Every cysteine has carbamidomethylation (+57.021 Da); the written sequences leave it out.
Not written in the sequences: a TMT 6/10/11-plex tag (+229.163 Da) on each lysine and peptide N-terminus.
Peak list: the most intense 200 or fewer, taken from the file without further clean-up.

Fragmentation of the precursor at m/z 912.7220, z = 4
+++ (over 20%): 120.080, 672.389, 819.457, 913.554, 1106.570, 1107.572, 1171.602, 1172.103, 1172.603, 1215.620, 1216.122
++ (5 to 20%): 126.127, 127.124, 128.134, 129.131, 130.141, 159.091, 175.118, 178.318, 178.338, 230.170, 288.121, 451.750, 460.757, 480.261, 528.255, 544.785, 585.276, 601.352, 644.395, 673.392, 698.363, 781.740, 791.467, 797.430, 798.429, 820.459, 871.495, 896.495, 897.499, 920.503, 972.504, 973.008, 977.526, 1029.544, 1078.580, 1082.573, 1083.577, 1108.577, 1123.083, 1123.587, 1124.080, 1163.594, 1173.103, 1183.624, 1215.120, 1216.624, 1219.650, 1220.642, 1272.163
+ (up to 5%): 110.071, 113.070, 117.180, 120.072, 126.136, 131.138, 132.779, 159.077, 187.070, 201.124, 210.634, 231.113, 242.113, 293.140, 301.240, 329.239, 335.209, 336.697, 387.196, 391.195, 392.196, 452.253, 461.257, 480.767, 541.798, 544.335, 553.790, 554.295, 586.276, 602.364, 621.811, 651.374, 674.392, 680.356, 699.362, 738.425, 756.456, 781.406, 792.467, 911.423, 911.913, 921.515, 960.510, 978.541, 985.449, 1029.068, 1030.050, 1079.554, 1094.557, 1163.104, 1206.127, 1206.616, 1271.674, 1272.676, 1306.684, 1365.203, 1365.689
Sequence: VTNGAFTGEISPGMIKDCGATWVVLGHSER [99%]
Molecular formula: C154[13C]8H257N41[15N]2O48S2
Bond coverage: 22 of 29
Source protein: Triosephosphate isomerase (TPI1, P60174)
Taxon: Homo sapiens
Measured neutral mass: 3646.859 Da
Fragment ions:
ion	m/z
y1+	175.118
y3+	391.195
y4+	528.255
y5+	585.276
y5++	293.140
y6+	698.363
y7+	797.430
y8+	896.495
y9+	1082.573
y9++	541.798
y10+	1183.624
y15++	972.504
y17++	1094.557
y18++	1123.083
y19++	1171.602
y19+++	781.406
y20++	1215.120
y21++	1271.674
b1+	329.239
b3+	544.335
b4+	601.352
b5+	672.389
b6+	819.457
b7+	920.503
b8+	977.526
b9+	1106.570
b10+	1219.650
b11+	1306.684
y6-H2O+	680.356
y19-NH3++	1163.104
y20-H2O++	1206.127
b8-NH3+	960.510
a1+	301.240
a5+	644.395
a6+	791.467
a9+	1078.580
precursor+++	1216.624
internal-TG	159.077
internal-GE	187.070
internal-IS	201.124
internal-SPG	242.113
internal-TGE	288.121
internal-PGMIKD	871.495
imm. H	110.071
imm. F	120.080
imm. W	159.091
tag ion	230.170
tag reporter	126.127
tag reporter	126.136
tag reporter	127.124
tag reporter	128.134
tag reporter	129.131
tag reporter	130.141
tag reporter	131.138
y3+ isotope	392.196
y5+ isotope	586.276
b5+ isotope	673.392
b5+ 2nd isotope	674.392
y6+ isotope	699.362
y19+++ isotope	781.740
a6+ isotope	792.467
y7+ isotope	798.429
b6+ isotope	820.459
y8+ isotope	897.499
y15++ isotope	973.008
y9+ isotope	1083.577
b9+ isotope	1107.572
b9+ 2nd isotope	1108.577
y18++ isotope	1123.587
y18++ 2nd isotope	1124.080
y19++ isotope	1172.103
y19++ 2nd isotope	1172.603
y19++ 3rd isotope	1173.103
y20++ isotope	1215.620
y20++ 2nd isotope	1216.122

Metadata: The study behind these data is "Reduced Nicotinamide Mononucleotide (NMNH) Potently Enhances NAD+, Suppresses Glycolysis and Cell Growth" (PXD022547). Species of origin: Homo sapiens. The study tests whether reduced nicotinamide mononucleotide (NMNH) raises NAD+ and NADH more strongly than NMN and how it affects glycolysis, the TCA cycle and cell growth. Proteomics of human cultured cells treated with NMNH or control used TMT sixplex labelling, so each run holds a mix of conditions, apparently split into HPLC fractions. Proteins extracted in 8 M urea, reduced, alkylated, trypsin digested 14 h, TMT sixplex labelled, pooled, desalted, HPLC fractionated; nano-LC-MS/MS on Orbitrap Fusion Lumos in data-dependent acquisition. Conditions of this sample: material: cultured cells. Cleavage enzyme: trypsin. Spectra from Orbitrap Fusion Lumos, fragmentation method HCD.